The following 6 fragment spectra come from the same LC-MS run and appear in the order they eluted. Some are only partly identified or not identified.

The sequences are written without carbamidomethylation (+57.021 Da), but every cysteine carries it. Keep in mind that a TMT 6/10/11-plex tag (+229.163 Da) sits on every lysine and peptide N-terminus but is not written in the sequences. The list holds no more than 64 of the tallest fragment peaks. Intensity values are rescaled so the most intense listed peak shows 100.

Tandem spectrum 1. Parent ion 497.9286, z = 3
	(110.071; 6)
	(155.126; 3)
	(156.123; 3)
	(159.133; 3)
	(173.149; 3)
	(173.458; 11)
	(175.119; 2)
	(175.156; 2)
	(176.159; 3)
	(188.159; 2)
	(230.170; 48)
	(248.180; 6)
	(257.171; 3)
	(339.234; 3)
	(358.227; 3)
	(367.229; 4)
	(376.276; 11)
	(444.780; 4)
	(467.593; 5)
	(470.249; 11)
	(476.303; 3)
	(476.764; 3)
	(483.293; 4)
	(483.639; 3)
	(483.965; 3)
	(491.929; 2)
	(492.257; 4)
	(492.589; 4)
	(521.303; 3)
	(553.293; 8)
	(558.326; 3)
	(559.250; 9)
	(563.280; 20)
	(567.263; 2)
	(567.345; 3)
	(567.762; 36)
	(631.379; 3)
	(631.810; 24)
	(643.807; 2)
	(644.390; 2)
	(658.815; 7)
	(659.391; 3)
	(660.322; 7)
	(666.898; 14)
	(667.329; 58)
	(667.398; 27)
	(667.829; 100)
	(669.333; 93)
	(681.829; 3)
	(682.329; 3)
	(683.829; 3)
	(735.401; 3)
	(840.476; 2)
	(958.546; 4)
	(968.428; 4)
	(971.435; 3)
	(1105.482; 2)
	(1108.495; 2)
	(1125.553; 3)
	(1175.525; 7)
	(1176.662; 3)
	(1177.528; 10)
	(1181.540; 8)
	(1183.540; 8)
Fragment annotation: none
Candidates: unidentified

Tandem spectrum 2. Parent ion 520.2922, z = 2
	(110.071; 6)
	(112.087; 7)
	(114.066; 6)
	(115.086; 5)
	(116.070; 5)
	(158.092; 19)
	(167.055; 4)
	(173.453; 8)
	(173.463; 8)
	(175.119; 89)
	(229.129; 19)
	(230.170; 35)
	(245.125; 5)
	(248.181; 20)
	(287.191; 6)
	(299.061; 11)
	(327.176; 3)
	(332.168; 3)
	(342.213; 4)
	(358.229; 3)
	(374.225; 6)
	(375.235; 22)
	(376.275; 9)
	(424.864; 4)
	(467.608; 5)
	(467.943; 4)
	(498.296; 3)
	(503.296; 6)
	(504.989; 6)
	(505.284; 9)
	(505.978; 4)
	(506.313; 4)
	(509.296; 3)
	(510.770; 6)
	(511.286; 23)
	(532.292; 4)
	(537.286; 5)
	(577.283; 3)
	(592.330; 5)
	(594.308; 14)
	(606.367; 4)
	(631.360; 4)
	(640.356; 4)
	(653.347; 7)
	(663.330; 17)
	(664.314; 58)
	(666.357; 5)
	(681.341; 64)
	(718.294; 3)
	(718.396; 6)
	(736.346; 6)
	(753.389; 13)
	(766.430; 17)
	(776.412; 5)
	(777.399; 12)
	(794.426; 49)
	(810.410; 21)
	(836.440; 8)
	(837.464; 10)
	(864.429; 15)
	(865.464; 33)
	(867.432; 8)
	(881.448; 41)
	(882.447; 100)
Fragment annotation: 175.119 [y1], 503.296 [y5], 666.357 [y6], 753.389 [y7], 287.191 [b1], 374.225 [b2], 537.286 [b3], 594.308 [b4], 681.341 [b5], 794.426 [b6], 865.464 [b7], 158.092 [y1-NH3], 229.129 [y2-NH3], 342.213 [y3-NH3], 663.330 [b5-H2O], 776.412 [b6-H2O], 509.296 [a3], 653.347 [a5], 766.430 [a6], 837.464 [a7], 511.286 [p-H2O++], 112.087 [R-NH3 immonium], 230.170 [whole tag]
Candidates:
#1 GSYGSLAR 99%
Share of listed intensity explained: 49%; Cleavages seen: 7 of 7; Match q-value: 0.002; Order not shown by the fragments: none

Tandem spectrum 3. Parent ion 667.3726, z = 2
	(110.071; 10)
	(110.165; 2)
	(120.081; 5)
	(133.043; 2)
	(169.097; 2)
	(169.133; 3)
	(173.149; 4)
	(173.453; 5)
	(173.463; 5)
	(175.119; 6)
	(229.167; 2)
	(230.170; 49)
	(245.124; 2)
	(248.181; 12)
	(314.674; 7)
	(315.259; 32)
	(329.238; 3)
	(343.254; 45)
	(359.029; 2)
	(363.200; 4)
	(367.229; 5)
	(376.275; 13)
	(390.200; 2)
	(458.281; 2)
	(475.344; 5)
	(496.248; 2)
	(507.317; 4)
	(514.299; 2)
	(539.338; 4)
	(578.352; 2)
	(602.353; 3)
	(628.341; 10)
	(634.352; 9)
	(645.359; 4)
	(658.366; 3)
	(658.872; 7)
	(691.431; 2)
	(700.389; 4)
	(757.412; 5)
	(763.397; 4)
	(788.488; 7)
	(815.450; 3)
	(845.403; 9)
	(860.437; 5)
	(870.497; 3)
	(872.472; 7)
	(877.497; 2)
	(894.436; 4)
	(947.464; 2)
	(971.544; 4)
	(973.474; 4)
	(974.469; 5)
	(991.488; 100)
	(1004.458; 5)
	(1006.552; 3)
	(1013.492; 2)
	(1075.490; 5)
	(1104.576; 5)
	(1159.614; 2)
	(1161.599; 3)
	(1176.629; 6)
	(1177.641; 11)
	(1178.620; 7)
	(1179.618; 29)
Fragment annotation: 175.119 [y1], 363.200 [y3], 634.352 [y6], 763.397 [y7], 894.436 [y8], 991.488 [y9], 496.248 [y9++], 343.254 [b1], 700.389 [b4], 757.412 [b5], 870.497 [b6], 971.544 [b7], 1159.614 [b9], 245.124 [y2-NH3], 973.474 [y9-H2O], 974.469 [y9-NH3], 315.259 [a1], 658.366 [p-H2O++], 230.170 [whole tag]
Candidates:
#1 IPMEGLTTSR 99%
Share of listed intensity explained: 55%; Cleavages seen: 8 of 9; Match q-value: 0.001; Order not shown by the fragments: T8-S9

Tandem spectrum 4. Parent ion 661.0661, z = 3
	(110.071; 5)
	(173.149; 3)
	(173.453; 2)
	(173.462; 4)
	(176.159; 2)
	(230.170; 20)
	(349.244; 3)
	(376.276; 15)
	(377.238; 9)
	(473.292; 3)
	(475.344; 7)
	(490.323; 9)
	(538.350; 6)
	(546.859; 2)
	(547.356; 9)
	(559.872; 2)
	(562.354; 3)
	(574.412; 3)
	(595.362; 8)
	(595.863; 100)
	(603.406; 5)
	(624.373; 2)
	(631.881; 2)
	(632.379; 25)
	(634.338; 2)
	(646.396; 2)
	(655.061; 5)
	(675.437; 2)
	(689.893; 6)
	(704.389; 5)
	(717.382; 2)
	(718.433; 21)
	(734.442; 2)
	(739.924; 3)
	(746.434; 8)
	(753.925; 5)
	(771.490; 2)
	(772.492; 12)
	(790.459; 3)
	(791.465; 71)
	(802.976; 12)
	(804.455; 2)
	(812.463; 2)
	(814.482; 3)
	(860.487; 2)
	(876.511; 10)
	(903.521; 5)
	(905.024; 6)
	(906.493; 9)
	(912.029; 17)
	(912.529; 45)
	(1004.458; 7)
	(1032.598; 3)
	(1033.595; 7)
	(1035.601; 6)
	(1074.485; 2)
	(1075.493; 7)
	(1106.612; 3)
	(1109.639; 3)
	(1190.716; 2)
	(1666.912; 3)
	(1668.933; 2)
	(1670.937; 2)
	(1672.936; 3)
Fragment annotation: 376.276 [y1], 475.344 [y2], 574.412 [y3], 734.442 [y4], 791.465 [y5], 906.493 [y6], 632.379 [y7++], 689.893 [y8++], 746.434 [y9++], 802.976 [y10++], 377.238 [b1], 490.323 [b2], 603.406 [b3], 718.433 [b4], 538.350 [b5++], 1190.716 [b6], 595.863 [b6++], 624.373 [b7++], 704.389 [b8++], 753.925 [b9++], 349.244 [a1], 655.061 [p-H2O+++], 473.292 [DK internal], 230.170 [whole tag]
Candidates:
#1 FLIDKN[Deamidated]GCVVK 99%
Share of listed intensity explained: 63%; Cleavages seen: 10 of 10; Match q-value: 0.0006; Order not shown by the fragments: none

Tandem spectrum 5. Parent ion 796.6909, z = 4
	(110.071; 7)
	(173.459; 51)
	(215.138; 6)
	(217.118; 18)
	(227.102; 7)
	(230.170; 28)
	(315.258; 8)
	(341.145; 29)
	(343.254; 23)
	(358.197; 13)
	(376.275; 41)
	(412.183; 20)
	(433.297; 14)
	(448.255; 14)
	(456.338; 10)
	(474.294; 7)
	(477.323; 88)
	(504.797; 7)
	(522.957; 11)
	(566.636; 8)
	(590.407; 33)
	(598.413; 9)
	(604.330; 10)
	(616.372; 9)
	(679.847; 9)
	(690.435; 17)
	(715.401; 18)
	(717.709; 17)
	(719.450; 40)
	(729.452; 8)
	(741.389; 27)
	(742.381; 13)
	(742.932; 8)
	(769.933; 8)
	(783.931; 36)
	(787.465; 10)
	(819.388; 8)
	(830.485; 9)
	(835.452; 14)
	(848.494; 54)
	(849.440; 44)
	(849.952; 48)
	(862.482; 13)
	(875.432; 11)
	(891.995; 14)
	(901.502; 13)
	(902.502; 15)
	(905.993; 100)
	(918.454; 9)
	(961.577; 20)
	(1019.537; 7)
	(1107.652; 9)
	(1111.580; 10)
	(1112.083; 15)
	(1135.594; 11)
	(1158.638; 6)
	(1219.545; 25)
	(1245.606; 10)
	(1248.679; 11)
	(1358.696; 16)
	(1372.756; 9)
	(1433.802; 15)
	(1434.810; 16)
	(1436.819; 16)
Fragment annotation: 376.275 [y1], 477.323 [y2], 590.407 [y3], 719.450 [y4], 848.494 [y5], 961.577 [y6], 1372.756 [y10], 343.254 [b1], 456.338 [b2], 598.413 [b4], 448.255 [b6++], 504.797 [b7++], 1107.652 [b8], 715.401 [b11++], 783.931 [b12++], 522.957 [b12+++], 566.636 [b13+++], 905.993 [b14++], 604.330 [b14+++], 717.709 [b17+++], 1111.580 [b18++], 741.389 [b18+++], 830.485 [y5-H2O], 315.258 [a1], 215.138 [IT internal], 227.102 [PE internal], 341.145 [PEN internal], 412.183 [PENA internal], 110.071 [H immonium], 230.170 [whole tag], 1112.083 [b18++ M+1]
Candidates:
#1 LLAAHCIVGHQHMIPENALEEITK picked at isotope +1 99%
Share of listed intensity explained: 59%; Cleavages seen: 17 of 23; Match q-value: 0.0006; Order not shown by the fragments: H5-C6, G9-Q11, P15-N17

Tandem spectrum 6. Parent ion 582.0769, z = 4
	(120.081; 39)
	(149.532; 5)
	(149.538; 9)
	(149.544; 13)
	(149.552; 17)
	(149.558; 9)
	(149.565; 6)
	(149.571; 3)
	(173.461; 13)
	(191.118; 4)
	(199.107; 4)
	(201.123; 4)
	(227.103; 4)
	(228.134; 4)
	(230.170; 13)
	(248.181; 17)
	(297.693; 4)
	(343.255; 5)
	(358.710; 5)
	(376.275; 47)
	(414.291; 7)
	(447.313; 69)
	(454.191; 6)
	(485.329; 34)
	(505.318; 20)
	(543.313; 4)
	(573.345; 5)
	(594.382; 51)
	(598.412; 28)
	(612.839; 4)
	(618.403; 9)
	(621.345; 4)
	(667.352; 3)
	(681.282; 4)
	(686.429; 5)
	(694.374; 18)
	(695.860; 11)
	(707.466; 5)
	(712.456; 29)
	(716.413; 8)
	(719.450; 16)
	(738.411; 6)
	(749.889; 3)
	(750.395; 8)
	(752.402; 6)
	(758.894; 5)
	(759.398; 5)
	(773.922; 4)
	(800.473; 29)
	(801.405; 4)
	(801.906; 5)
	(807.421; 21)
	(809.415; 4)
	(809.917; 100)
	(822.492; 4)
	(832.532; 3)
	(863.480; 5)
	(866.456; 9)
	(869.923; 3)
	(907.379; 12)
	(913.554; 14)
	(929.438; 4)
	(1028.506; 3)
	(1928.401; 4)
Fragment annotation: 376.275 [y1], 447.313 [y2], 594.382 [y3], 297.693 [y3++], 707.466 [y4], 543.313 [y8++], 694.374 [y11++], 758.894 [y12++], 807.421 [y13++], 343.255 [b1], 414.291 [b2], 485.329 [b3], 598.412 [b4], 712.456 [b5], 749.889 [y12-H2O++], 199.107 [PE-CO internal], 227.103 [PE internal], 228.134 [LN internal], 120.081 [F immonium], 230.170 [whole tag], 759.398 [y12++ M+1]
Candidates:
#1 LAALNPESNTAGLDIFAK, carrying a sodium ion in place of a proton (+21.982 Da) at an undetermined site 90%

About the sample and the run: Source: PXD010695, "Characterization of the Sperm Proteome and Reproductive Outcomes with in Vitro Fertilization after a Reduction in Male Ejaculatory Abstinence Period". Sample species: Homo sapiens. Sperm proteins digested with trypsin; label-free LC-MS/MS proteomics and analysis of lysine modifications (trimethyl, butyryl, propionyl, malonyl). Recorded for this sample: material: sperm from semen; clinical group: normal. The proteins underwent trypsin digestion. The mass spectrometer used was Orbitrap Fusion, with HCD as the fragmentation method.